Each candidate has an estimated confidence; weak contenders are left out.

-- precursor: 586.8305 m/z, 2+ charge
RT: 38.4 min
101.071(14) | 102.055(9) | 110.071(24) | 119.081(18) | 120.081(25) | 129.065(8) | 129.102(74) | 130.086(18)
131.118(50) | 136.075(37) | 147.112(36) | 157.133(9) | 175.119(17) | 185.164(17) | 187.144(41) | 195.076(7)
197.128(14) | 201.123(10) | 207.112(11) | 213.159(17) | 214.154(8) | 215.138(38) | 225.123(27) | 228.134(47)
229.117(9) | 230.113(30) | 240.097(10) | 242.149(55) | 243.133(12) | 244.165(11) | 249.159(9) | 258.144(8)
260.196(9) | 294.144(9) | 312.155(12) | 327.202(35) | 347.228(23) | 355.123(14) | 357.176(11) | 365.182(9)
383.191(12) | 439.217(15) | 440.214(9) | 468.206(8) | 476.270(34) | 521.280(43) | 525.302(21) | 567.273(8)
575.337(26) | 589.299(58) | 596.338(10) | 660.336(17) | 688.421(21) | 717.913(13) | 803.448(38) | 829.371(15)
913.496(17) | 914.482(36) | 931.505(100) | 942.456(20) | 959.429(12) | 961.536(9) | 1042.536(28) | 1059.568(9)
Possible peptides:
#1 IQQDLVESIK (confident, 99%)
Modifications: none
Monoisotopic mass: 1171.6449 Da
Mass error: +1.4 ppm
Bonds covered: 9 of 9
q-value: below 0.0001
Order not shown by the fragments: none
Fragment annotation:
101.071,immonium Q
102.055,immonium E
129.102,y1-H2O+
130.086,y1-NH3+
147.112,y1+
214.154,a2+
225.123,b2-NH3+
242.149,b2+
260.196,y2+
347.228,y3+
357.176,internal QDL
468.206,b4-NH3+
476.270,y4+
521.280,y9-H2O++
575.337,y5+
688.421,y6+
803.448,y7+
913.496,y8-H2O+
914.482,y8-NH3+
931.505,y8+
1042.536,y9-NH3+
1059.568,y9+

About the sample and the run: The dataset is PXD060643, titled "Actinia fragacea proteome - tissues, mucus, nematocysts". Taxon: Actinia fragacea. Conditions of this sample: material: nematocysts; extract: SDT buffer protein extract, trypsin digest. The proteins were cleaved with trypsin. Acquisition was done on Q Exactive HF.